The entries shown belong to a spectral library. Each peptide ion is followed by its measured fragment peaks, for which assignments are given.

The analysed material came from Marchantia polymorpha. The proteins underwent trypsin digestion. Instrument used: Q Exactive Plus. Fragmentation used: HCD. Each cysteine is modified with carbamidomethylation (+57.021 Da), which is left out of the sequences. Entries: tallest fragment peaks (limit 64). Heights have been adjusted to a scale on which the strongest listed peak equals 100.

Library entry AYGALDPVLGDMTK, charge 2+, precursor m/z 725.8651
101.071	4	int GA-CO
120.081	6	?
129.065	4	int GA
129.102	3	y1-H2O
136.075	36	imm. Y
142.122	3	?
147.112	5	y1
169.133	4	int PV-CO
185.128	3	int AL
187.144	6	?
197.128	11	int PV
207.112	54	a2
213.086	3	int DP
215.138	5	?
221.092	5	int YG
229.117	7	int LD
235.107	23	b2
240.097	6	?
242.149	8	int GAL
248.160	5	y2
258.107	5	?
292.129	60	b3
300.154	3	int ALD
312.154	4	int DPV
313.186	7	?
318.144	3	?
320.123	4	?
326.170	4	int LDP
335.170	13	a4
347.191	4	?
357.176	11	int GALD
363.166	21	b4
369.139	4	?
379.200	7	y3
418.229	5	?
430.730	8	y8²⁺
448.253	8	a5
476.250	4	b5
478.193	3	?
482.263	6	int PVLGD
494.227	3	y4
520.235	4	?
551.248	19	y5
565.297	5	?
591.275	4	b6
597.285	3	?
636.332	6	?
637.339	6	?
664.331	21	y6
749.419	7	?
750.421	11	?
763.399	4	y7
842.442	5	y8-H2O
848.486	4	?
849.490	7	?
860.452	100	y8
975.480	39	y9
977.520	3	?
978.534	9	?
1088.563	25	y10
1106.584	6	?
1159.605	5	y11
1216.620	30	y12
1235.633	4	?
Match confidence: 0.99

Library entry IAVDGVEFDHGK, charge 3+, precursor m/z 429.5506
102.055	7	imm. E
110.071	7	imm. H
120.081	10	imm. F
129.102	17	y1-H2O
130.086	4	y1-NH3
136.075	3	?
143.118	37	int AV-CO
147.112	8	y1
149.044	4	?
157.097	3	int GV
157.133	30	a2
167.055	16	?
169.097	4	?
171.112	15	int AV
175.118	5	?
183.148	5	?
185.128	22	b2
187.107	7	y2-NH3
195.087	3	int HG
197.128	5	?
199.180	2	?
200.139	5	?
201.122	3	?
204.134	7	y2
215.102	7	int VD
215.139	3	?
221.128	11	?
225.042	3	?
234.144	3	?
244.129	4	?
272.123	13	int VDG
286.138	6	int AVD
325.186	4	?
341.016	5	?
341.192	19	y3
343.160	4	int AVDG
343.197	3	?
357.176	3	?
357.663	5	y6-H2O²⁺
359.027	100	?
385.223	2	?
401.164	2	int DGVE
406.747	3	?
414.234	3	?
444.712	6	y8²⁺
456.215	6	y4
502.225	9	y9²⁺
551.758	4	y10²⁺
585.274	3	y5-H2O
587.279	2	y11²⁺
603.286	16	y5
616.365	4	?
630.377	3	?
673.408	4	?
674.388	4	?
714.318	10	y6-H2O
732.329	28	y6
744.444	5	?
800.313	3	?
831.393	3	y7
888.418	17	y8
985.436	4	y9-H2O
986.425	3	y9-NH3
1003.447	27	y9
Match confidence: 0.99

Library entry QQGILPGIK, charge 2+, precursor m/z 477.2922
101.071	13	a1
128.081	5	?
129.066	22	?
129.102	14	y1-H2O
130.086	14	y1-NH3
143.117	21	int GI-CO
146.092	15	?
147.112	26	y1
147.123	3	?
155.081	7	int PG
170.472	3	?
171.112	3	int GI
187.128	3	?
187.143	40	?
195.076	5	?
201.123	4	?
211.118	6	?
212.102	11	?
215.138	4	?
223.071	4	?
231.060	5	?
239.113	9	b2-H2O
240.097	29	b2-NH3
240.171	5	?
257.124	4	b2
260.197	5	y2
268.164	12	int LPG
286.172	3	?
296.137	3	b3-H2O
297.118	19	b3-NH3
317.218	9	y3
344.145	10	?
353.252	5	?
364.195	5	?
365.182	22	?
382.207	30	?
393.175	6	?
396.258	3	y4-H2O
404.257	5	?
409.218	8	b4-H2O
410.202	12	b4-NH3
414.270	100	y4
436.223	3	?
451.259	3	?
459.771	9	?
468.286	82	p-H2O²⁺
492.761	4	?
505.277	16	?
509.343	9	?
522.303	16	b5-H2O
527.354	53	y5
640.433	4	y6
676.375	20	b7-H2O
679.356	3	?
683.383	3	?
697.458	51	y7
729.365	6	?
761.461	8	?
789.448	5	?
800.399	8	?
808.485	5	y8-NH3
825.511	3	y8
839.384	5	?
871.447	9	?
Match confidence: 0.99